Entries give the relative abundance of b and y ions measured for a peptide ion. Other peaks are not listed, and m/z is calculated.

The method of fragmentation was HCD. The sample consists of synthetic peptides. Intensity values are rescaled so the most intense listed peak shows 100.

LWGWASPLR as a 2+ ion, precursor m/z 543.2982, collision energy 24
175.119;1% = y1
300.171;39% = b2
357.192;9% = b3
365.206;1% = y6++
385.256;4% = y3
393.716;1% = y7++
472.288;11% = y4
486.756;10% = y8++
543.325;41% = y5
614.309;3% = b5
701.341;1% = b6
729.404;11% = y6
786.426;100% = y7
972.505;5% = y8

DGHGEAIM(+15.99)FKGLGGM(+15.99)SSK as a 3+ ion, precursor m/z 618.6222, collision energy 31
147.113;26% = y1
234.145;14% = y2
310.115;59% = b3
321.177;13% = y3
340.654;2% = b7++
367.136;17% = b4
414.171;8% = b8++
440.731;14% = y9++
496.179;19% = b5
514.266;8% = y10++
525.234;2% = y5
567.216;41% = b6
580.264;13% = b11++
582.255;33% = y6
587.783;9% = y11++
636.806;3% = b12++
644.325;9% = y12++
679.844;9% = y13++
680.300;51% = b7
695.339;17% = y7
744.365;9% = y14++
752.361;100% = y8
772.876;42% = y15++
827.335;30% = b8
880.456;16% = y9
974.404;11% = b9
1027.524;11% = y10
1174.559;3% = y11

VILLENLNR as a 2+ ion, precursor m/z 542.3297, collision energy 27
175.119;3% = y1
213.160;86% = b2
289.162;6% = y2
323.169;1% = y5++
326.244;34% = b3
379.711;3% = y6++
402.246;4% = y3
436.253;17% = y7++
439.328;4% = b4
492.795;4% = y8++
516.289;18% = y4
568.370;1% = b5
645.331;51% = y5
682.413;1% = b6
758.416;52% = y6
795.497;1% = b7
871.500;100% = y7
984.584;4% = y8

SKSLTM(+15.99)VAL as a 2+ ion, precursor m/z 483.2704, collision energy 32
132.102;77% = y1
203.139;55% = y2
216.134;17% = b2
302.207;2% = y3
303.166;4% = b3
332.670;48% = b6++
382.205;12% = b7++
416.250;8% = b4
417.723;2% = b8++
517.298;17% = b5
550.291;2% = y5
664.333;100% = b6
763.402;72% = b7
834.439;17% = b8

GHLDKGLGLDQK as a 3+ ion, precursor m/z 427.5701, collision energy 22
147.113;3% = y1
195.088;32% = b2
275.171;34% = y2
304.661;1% = b6++
308.172;7% = b3
337.198;1% = y6++
361.203;10% = b7++
365.708;1% = y7++
389.714;2% = b8++
390.198;3% = y3
423.199;4% = b4
429.756;4% = y8++
446.256;3% = b9++
487.269;8% = y9++
503.282;2% = y4
503.769;100% = b10++
543.811;43% = y10++
551.294;4% = b5
560.304;21% = y5
567.799;4% = b11++
608.315;3% = b6
673.388;2% = y6
721.399;2% = b7
730.409;6% = y7
891.505;1% = b9

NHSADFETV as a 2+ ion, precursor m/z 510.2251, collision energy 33
110.071;22% = Imm-H
118.086;53% = y1
219.134;100% = y2
252.109;84% = b2
263.106;4% = b5++
339.141;26% = b3
410.178;13% = b4
525.205;76% = b5
672.274;73% = b6
801.316;74% = b7
902.364;8% = b8

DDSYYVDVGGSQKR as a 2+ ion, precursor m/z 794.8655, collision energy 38
175.119;47% = y1
231.061;59% = b2
303.214;7% = y2
318.093;70% = b3
481.157;15% = b4
575.326;11% = y5
632.347;70% = y6
731.416;88% = y7
846.443;100% = y8
945.511;67% = y9
1108.575;47% = y10
1271.638;5% = y11

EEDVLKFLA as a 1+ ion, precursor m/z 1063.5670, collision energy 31
374.119;81% = b3
473.188;86% = b4
478.302;45% = y4
586.272;47% = b5
591.386;15% = y5
861.435;100% = b7
974.519;57% = b8

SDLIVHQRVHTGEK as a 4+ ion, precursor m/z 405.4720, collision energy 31
147.113;21% = y1
203.066;21% = b2
276.155;3% = y2
276.156;3% = y7+++
286.145;1% = y5++
316.150;4% = b3
318.842;1% = y8+++
333.177;11% = y3
364.528;24% = y9+++
397.551;22% = y10+++
413.730;3% = y7++
429.234;3% = b4
429.570;2% = b11+++
434.225;18% = y4
435.246;17% = y11+++
448.577;3% = b12+++
472.941;13% = y12+++
477.759;25% = y8++
511.283;5% = y13+++
546.289;84% = y9++
571.283;6% = y5
595.823;100% = y10++
643.852;8% = b11++
652.365;46% = y11++
670.352;3% = y6
672.363;1% = b12++
826.453;4% = y7
954.512;9% = y8
1091.570;2% = y9

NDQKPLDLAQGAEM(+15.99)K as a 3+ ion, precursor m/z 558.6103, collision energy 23
147.113;3% = y1
230.077;13% = b2
276.128;1% = y5++
294.148;7% = y2
340.158;24% = y6++
348.687;1% = b6++
358.136;7% = b3
375.676;15% = y7++
406.201;21% = b7++
423.191;4% = y3
432.218;7% = y8++
462.743;41% = b8++
486.231;2% = b4
494.228;12% = y4
498.261;40% = b9++
551.249;100% = y5
562.291;19% = b10++
590.801;6% = b11++
594.800;9% = y11++
626.320;1% = b12++
658.848;11% = y12++
679.308;68% = y6
690.841;1% = b13++
696.367;4% = b6
722.877;14% = y13++
750.345;30% = y7
764.359;1% = b14++
780.390;8% = y14++
811.394;36% = b7
863.429;4% = y8
924.479;22% = b8
995.516;22% = b9
1188.593;4% = y11

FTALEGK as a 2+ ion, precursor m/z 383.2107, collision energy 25
147.113;34% = y1
204.134;17% = y2
249.123;27% = b2
333.177;12% = y3
446.261;18% = y4
517.298;100% = y5
618.346;64% = y6

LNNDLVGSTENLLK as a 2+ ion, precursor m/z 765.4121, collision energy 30
147.113;26% = y1
228.134;17% = b2
260.197;13% = y2
373.281;3% = y3
457.204;26% = b4
487.324;3% = y4
570.288;10% = b5
717.414;4% = y6
804.446;14% = y7
861.468;100% = y8
960.536;51% = y9
1188.647;9% = y11
1302.690;12% = y12

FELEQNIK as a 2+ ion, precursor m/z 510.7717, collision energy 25
147.113;7% = y1
260.197;2% = y2
277.118;63% = b2
372.716;7% = y6++
374.240;4% = y3
390.202;5% = b3
437.237;1% = y7++
502.298;9% = y4
519.245;2% = b4
631.341;24% = y5
647.304;1% = b5
744.425;100% = y6
761.346;1% = b6
873.468;17% = y7